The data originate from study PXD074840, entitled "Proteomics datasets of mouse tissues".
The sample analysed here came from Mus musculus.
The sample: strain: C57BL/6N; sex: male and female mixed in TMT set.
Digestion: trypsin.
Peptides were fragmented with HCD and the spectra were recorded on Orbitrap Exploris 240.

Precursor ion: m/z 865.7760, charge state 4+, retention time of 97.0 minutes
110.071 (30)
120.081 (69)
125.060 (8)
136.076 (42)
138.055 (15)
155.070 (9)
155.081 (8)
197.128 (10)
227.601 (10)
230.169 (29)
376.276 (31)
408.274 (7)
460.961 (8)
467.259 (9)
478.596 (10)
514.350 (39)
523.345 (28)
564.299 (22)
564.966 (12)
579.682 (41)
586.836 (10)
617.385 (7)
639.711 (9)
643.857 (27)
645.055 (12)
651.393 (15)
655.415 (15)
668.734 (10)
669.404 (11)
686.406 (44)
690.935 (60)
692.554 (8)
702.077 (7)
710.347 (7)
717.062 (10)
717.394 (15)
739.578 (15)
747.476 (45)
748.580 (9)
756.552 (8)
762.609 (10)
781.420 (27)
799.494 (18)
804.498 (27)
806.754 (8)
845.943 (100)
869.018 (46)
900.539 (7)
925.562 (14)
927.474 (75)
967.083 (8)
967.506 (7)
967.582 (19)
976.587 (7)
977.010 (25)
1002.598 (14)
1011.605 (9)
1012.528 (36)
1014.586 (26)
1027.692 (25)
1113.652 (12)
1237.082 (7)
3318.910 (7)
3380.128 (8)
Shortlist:
  (tmt)-IK(tmt)DVIPQGAINELTALVLVNTIYFK(tmt)	firm, 99%
Mods: a TMT 6/10/11-plex tag on the N-terminus, a TMT 6/10/11-plex tag on K2 and a TMT 6/10/11-plex tag on K25; Formula: C154[13C]12H274N33[15N]3O42; Monoisotopic mass: 3459.0725 Da; Precursor error: +0.7 ppm; Bonds covered: 16 of 24; Source protein: Antithrombin-III (Serpinc1, P32261); Precursor neutral mass: 3459.075 Da; Order not shown by the fragments: I1-D3, V4-I5, P6-G8, T14-A15, L16-L18
Labelled peaks:
  120.081 imm. F
  136.076 imm. Y
  230.169 intact tag
  376.276 y1
  408.274 b3++
  467.259 internal PQGAI
  514.350 b5++
  523.345 y2
  655.415 b8++
  686.406 y3
  690.935 b9++
  747.476 b10++
  799.494 y4
  804.498 b11++
  869.018 b12++
  900.539 y5
  925.562 b13++
  967.083 b14-H2O++
  967.582 b14-H2O++ isotope
  1002.598 b15-H2O++
  1011.605 b15++
  1014.586 y6
  1027.692 b5
  1113.652 y7